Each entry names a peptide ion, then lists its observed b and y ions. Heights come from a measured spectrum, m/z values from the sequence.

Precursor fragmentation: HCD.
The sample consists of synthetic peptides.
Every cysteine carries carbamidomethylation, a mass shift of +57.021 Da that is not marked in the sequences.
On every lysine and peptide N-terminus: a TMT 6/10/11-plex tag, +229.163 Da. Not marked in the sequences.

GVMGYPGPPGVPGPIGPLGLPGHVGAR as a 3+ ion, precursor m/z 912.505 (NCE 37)
175.119 ... 3 = y1
287.192 ... 2 = b1
303.178 ... 6 = y3
347.193 ... 3 = y7++
386.260 ... 8 = b2
402.246 ... 4 = y4
432.246 ... 1 = y9++
517.301 ... 10 = b3
537.314 ... 3 = y11++
539.305 ... 3 = y5
565.825 ... 5 = y12++
574.322 ... 34 = b4
596.326 ... 2 = y6
670.893 ... 8 = y14++
693.379 ... 56 = y7
699.404 ... 3 = y15++
737.385 ... 100 = b5
747.931 ... 20 = y16++
806.463 ... 5 = y8
834.438 ... 4 = b6
863.485 ... 21 = y9
891.460 ... 58 = b7
923.028 ... 2 = y20++
976.569 ... 4 = y10
988.512 ... 2 = b8
1073.621 ... 28 = y11
1130.643 ... 36 = y12
1142.587 ... 13 = b10
1241.655 ... 17 = b11
1340.780 ... 5 = y14
1397.801 ... 5 = y15
1494.854 ... 31 = y16
1747.997 ... 2 = y19

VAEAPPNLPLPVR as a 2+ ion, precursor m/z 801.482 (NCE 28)
175.119 ... 15 = y1
329.239 ... 67 = b1
371.240 ... 8 = y3
400.276 ... 23 = b2
501.808 ... 8 = y9++
529.318 ... 67 = b3
581.377 ... 12 = y5
600.355 ... 97 = b4
694.461 ... 5 = y6
697.408 ... 5 = b5
905.557 ... 10 = y8
908.504 ... 7 = b7
1002.609 ... 100 = y9
1021.588 ... 17 = b8
1073.647 ... 44 = y10
1202.689 ... 21 = y11
1231.725 ... 15 = b10
1273.726 ... 59 = y12
1427.846 ... 7 = b12

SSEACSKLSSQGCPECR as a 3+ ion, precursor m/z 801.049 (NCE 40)
175.119 ... 57 = y1
317.202 ... 36 = b1
335.150 ... 100 = y2
404.234 ... 21 = b2
533.277 ... 48 = b3
561.245 ... 57 = y4
604.314 ... 39 = b4
604.821 ... 67 = b7++
661.363 ... 37 = b8++
704.879 ... 19 = b9++
764.345 ... 20 = b5
778.297 ... 24 = y6
812.424 ... 24 = b11++
840.935 ... 14 = b12++
851.377 ... 18 = b6
920.950 ... 24 = b13++
993.388 ... 31 = y8
1080.420 ... 37 = y9
1114.013 ... 25 = b16++
1193.504 ... 25 = y10